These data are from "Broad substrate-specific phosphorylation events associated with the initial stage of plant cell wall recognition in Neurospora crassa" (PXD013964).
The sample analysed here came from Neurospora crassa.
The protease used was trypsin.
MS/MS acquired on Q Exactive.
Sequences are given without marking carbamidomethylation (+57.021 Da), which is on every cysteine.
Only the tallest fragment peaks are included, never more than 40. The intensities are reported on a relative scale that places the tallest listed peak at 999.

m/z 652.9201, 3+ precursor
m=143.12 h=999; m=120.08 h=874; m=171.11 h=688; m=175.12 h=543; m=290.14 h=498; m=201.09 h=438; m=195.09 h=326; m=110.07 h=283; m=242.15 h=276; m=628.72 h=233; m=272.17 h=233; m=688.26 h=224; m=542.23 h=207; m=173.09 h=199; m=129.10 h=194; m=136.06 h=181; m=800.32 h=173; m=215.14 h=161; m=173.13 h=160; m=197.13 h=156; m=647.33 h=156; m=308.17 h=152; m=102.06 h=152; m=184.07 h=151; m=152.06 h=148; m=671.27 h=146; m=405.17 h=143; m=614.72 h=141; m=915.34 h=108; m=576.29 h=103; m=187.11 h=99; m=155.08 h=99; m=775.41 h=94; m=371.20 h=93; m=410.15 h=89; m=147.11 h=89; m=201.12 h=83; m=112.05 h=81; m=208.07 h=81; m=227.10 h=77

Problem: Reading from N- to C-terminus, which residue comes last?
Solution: Arginine [R].

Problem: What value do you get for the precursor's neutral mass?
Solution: 1955.738 Da. Working: subtract the proton mass 1.00728 from the m/z, then multiply by 3.

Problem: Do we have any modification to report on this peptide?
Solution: Yes. The peptide carries the following: phosphorylation on S7.

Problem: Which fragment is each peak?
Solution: {"immonium E": 102.06, "immonium H": 110.07, "immonium F": 120.08, "a2+": 143.12, "b2+": 171.11, "internal AE-CO": 173.09, "y1+": 175.12, "internal AE": 201.09, "b3+": 242.15, "y2+": 290.14, "y3+": 405.17, "y4+": 542.23, "y10-H3PO4++": 614.72, "y5+": 671.27, "y11-H3PO4++": 688.26, "y6+": 800.32, "y7+": 915.34}

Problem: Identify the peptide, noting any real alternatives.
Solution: GLAEIFS(+79.97)DEDEEHDDR
ID confidence: near certain, 99%

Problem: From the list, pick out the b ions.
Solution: b2 and b3.

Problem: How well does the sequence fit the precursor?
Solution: Calculated m/z 652.9213 implies an error of -1.9 ppm.

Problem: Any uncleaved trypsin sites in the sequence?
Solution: No, none.

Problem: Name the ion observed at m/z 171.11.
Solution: The peak at m/z 171.11 is b2+: the first 2 residues (GL), charge 1+.